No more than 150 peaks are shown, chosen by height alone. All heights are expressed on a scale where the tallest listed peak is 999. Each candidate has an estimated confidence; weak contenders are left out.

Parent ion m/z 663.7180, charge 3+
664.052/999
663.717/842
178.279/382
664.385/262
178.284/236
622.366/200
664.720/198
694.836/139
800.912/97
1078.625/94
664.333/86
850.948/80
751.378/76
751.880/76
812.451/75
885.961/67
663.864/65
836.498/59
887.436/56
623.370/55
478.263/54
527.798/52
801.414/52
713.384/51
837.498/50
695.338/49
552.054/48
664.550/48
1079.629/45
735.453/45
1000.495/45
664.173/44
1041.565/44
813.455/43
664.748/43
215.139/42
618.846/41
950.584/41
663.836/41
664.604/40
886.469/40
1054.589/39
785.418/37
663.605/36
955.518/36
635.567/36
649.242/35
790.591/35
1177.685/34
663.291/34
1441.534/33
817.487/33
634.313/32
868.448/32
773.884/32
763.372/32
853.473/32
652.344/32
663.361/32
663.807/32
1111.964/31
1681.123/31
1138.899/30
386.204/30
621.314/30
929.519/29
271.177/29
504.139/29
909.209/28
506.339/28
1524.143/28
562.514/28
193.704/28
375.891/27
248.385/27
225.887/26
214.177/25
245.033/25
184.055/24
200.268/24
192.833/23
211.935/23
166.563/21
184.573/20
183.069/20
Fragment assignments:
y5: 622.37
y6: 735.45
y7: 836.50
y9: 1078.63
y10: 1177.69
b6: 713.38
b7: 812.45
b11-H2O(2+): 618.85
p(3+): 663.72
y5+i: 623.37
b7+i: 813.46
y7+i: 837.50
y9+i: 1079.63
Peptide: KLDLDQVVELTLPHLQK (prob. 0.90)
Precursor mass error: +0.8 ppm
Explained intensity: 26%
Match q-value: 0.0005
Protein: Glutamate--tRNA ligase (gltX, P22250)
Protein positions: 331-347
Protein's organism: Bacillus subtilis

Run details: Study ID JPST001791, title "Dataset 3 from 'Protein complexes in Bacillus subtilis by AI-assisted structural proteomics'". The sample was prepared from Bacillus subtilis subsp. subtilis str. 168. Sample details: strain: 168; material: cells, soluble proteome; treatment: in-cell crosslinking with DSSO; extract: crosslinked peptides enriched by cation exchange and size exclusion chromatography. Proteins were cut into peptides with trypsin. Which instrument? Orbitrap Fusion Lumos.